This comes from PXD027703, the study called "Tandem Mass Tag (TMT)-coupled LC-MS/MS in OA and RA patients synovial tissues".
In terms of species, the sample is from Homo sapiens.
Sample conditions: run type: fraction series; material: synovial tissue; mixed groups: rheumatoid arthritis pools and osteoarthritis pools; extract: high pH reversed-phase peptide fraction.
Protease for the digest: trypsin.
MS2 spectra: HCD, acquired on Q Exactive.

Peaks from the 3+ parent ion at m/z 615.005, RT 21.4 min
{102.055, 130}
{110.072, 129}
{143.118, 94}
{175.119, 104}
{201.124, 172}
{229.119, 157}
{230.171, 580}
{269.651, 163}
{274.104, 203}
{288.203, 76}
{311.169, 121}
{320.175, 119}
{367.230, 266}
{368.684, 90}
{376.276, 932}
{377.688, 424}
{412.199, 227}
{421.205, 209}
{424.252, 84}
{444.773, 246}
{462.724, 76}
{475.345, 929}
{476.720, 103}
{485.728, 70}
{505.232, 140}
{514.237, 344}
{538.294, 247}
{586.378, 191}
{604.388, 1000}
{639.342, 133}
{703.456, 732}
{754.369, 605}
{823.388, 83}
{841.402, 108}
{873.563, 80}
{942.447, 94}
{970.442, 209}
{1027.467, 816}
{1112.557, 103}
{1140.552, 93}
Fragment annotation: imm(E) = 102.055 | imm(H) = 110.072 | internal VE-28 = 201.124 | internal VE = 229.119 | intact tag = 230.171 | b3^2+ = 269.651 | internal SEG = 274.104 | b4-18^2+ = 311.169 | b4^2+ = 320.175 | b1 = 367.230 | b5-18^2+ = 368.684 | y1 = 376.276 | b5^2+ = 377.688 | b6-18^2+ = 412.199 | b6^2+ = 421.205 | b2 = 424.252 | y2 = 475.345 | b7-18^2+ = 476.720 | b7^2+ = 485.728 | b8-18^2+ = 505.232 | b8^2+ = 514.237 | b3 = 538.294 | y3-18 = 586.378 | y3 = 604.388 | b4 = 639.342 | y4 = 703.456 | b5 = 754.369 | b6-18 = 823.388 | b6 = 841.402 | y6 = 873.563 | a7 = 942.447 | b7 = 970.442 | b8 = 1027.467 | a9 = 1112.557 | b9 = 1140.552
Putative peptide: [TMT6plex]-HGNTDSEGIVEVK[TMT6plex]
Confidence in the match: 99%
PTMs: a TMT 6/10/11-plex tag on the N-terminus and a TMT 6/10/11-plex tag on K13
Monoisotopic mass: 1841.9889 Da
Bonds covered: 12 of 12
Organism: Homo sapiens